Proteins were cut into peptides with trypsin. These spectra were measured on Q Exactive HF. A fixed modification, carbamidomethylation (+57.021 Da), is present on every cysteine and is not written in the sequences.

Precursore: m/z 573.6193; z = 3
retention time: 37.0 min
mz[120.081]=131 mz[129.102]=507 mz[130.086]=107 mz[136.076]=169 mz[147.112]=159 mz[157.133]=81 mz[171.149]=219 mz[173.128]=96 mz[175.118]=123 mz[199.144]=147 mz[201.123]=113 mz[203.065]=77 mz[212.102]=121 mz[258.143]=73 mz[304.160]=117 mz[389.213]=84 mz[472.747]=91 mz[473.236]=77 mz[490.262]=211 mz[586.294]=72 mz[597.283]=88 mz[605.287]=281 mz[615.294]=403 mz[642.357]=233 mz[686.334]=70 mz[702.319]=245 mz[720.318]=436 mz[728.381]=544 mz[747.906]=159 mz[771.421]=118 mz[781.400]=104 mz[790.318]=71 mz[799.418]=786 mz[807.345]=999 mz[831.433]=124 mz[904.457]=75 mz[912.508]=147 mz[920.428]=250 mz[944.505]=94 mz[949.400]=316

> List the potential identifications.
KLEEDIALSDDTNQK
Chance of being right: 99%

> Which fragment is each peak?
y1-H2O at 129.102; y1-NH3 at 130.086; y1 at 147.112; int LS-CO at 173.128; int LS at 201.123; int SD at 203.065; y2-NH3 at 258.143; y3 at 389.213; y4-NH3 at 473.236; y4 at 490.262; b5-H2O at 597.283; y5 at 605.287; b5 at 615.294; y6 at 720.318; b6 at 728.381; a7 at 771.421; b7-H2O at 781.400; y7-NH3 at 790.318; b7 at 799.418; y7 at 807.345; b8 at 912.508; y8 at 920.428

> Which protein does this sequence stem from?
Myosin heavy chain, non-muscle (A0A7M7PWB7), residues 993 to 1007; the same sequence is also encoded elsewhere (other genes: 3).

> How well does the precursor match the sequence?
m/z calculated: 573.6196. Resulting error: -0.6 ppm.

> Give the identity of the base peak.
m/z: 807.345 | Ion: y7 | Description: the last 7 residues (SDDTNQK), charge 1+

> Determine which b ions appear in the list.
b5, b6, b7 and b8.